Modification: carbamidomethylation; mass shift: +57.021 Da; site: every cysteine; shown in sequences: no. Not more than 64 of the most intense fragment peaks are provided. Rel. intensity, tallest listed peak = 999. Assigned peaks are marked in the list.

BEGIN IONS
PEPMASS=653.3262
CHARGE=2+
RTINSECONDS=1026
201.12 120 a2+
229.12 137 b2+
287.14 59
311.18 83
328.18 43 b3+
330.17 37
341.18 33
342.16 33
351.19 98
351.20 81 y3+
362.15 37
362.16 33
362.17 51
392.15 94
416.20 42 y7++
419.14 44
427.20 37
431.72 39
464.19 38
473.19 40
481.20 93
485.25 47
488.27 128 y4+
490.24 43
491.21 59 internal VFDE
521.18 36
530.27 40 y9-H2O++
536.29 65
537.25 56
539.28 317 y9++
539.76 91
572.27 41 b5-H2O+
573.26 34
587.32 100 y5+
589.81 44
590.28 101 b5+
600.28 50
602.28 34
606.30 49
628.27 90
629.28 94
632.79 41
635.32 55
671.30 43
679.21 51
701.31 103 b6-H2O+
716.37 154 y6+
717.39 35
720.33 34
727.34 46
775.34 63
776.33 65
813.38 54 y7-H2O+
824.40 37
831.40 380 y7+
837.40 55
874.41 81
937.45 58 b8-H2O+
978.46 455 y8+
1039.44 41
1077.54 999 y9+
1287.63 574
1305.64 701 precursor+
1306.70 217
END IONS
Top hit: EVVFDEVHFGK
Confidence in the match: 0.99
PTMs: none
Calculated mass: 1304.6401 Da
Precursor error: -1.7 ppm
Cleavages seen: 7 of 10
Protein's organism: Saccharomyces cerevisiae
Precursor neutral mass: 1304.638 Da
Residues the ladder does not order: E1-V2, F9-K11

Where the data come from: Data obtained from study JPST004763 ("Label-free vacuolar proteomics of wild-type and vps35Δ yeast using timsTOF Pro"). The sample analysed here came from Saccharomyces cerevisiae. Sample details: strain: BY4741; material: isolated vacuoles; genotype: vps35 deletion; time: stationary phase. Peptides were generated by digestion with trypsin. The instrument was timsTOF Pro.